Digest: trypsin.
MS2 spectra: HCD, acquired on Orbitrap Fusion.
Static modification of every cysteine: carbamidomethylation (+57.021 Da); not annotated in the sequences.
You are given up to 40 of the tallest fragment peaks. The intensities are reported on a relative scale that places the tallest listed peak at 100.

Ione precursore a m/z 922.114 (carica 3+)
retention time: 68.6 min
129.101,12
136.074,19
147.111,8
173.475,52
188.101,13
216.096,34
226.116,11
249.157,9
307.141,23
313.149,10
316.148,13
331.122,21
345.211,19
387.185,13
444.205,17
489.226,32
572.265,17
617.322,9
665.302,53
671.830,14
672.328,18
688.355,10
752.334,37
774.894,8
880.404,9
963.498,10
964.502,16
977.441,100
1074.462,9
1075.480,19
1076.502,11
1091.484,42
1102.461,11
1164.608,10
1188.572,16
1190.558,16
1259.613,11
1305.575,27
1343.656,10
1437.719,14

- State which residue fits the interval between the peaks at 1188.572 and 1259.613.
  Gap 71.041: alanine (A), residue mass 71.037.

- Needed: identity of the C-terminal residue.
  The residue is lysine (K).

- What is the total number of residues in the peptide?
  Number of residues: 24.

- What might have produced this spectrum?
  {"NTDIQKPDYLATVDVNPQSPNFCK": "99%"}

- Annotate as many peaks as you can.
  y1 +K = 147.111; y2 +C = 307.141; y5 +PNF = 665.302; y6 +S = 752.334; y8 +PQ = 977.441; y8^2 = 489.226; y9 +N = 1091.484; y10 +V = 1190.558; y11 +D = 1305.575; b2 +NT = 216.096; b3 +D = 331.122; b4 +I = 444.205; b5 +Q = 572.265; b10 = 1188.572; b11 +A = 1259.613; y1-H2O = 129.101; y9-NH3 = 1074.462; b12-H2O^2 = 671.830; b12-NH3^2 = 672.328; a2 = 188.101; internal PQ = 226.116; internal PQS = 313.149; internal TVD = 316.148; internal ATVD = 387.185; Imm-Y = 136.074

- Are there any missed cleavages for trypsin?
  Missed sites: 0.

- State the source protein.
  Methanethiol oxidase (H4Q32_017369, A0ABQ8LWP1), residues 35 to 58.

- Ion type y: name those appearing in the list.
  y1, y2, y5, y6, y8, y9, y10 and y11.